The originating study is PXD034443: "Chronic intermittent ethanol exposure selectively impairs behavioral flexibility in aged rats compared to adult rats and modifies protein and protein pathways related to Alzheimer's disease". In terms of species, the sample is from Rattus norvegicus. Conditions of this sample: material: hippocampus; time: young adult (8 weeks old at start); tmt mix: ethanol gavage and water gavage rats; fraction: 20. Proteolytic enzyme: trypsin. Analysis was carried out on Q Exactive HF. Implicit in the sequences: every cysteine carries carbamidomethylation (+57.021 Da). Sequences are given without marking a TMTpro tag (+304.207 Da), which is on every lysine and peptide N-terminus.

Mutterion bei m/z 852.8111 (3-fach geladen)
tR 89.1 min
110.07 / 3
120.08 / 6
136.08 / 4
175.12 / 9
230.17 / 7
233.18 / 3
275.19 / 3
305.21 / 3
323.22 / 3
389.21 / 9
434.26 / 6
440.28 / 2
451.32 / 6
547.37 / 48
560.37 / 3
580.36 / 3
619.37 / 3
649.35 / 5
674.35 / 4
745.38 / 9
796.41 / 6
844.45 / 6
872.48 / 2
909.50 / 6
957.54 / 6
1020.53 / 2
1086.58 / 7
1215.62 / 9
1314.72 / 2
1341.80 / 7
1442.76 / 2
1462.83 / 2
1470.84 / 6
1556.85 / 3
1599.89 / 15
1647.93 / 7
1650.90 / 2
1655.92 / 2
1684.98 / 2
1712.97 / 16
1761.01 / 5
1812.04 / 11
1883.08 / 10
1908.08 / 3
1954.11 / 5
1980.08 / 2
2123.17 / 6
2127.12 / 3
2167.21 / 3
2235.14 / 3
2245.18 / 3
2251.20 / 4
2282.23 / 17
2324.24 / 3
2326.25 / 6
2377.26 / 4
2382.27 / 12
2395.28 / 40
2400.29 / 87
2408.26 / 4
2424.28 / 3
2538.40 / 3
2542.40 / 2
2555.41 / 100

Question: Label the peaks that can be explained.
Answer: 175.12 is y1, 389.21 is y3, 674.35 is y6, 745.38 is y7, 844.45 is y8, 957.54 is y9, 1086.58 is y10, 1215.62 is y11, 1647.93 is y12, 1761.01 is y13, 1908.08 is y14, 2123.17 is y16, 434.26 is b1, 649.35 is b3, 796.41 is b4, 909.50 is b5, 1341.80 is b6, 1470.84 is b7, 1599.89 is b8, 1712.97 is b9, 1812.04 is b10, 1883.08 is b11, 1954.11 is b12, 1684.98 is a9, 120.08 is imm. F, 305.21 is whole tag

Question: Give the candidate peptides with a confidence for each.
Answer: ESQFLKEELVAAVDDVR [0.99]

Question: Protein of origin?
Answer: Catenin alpha-1 (Ctnna1, Q5U302), residues 96 to 112 (not unique: other genes encoding it, 1).

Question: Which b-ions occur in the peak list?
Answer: b1, b3, b4, b5, b6, b7, b8, b9, b10, b11 and b12.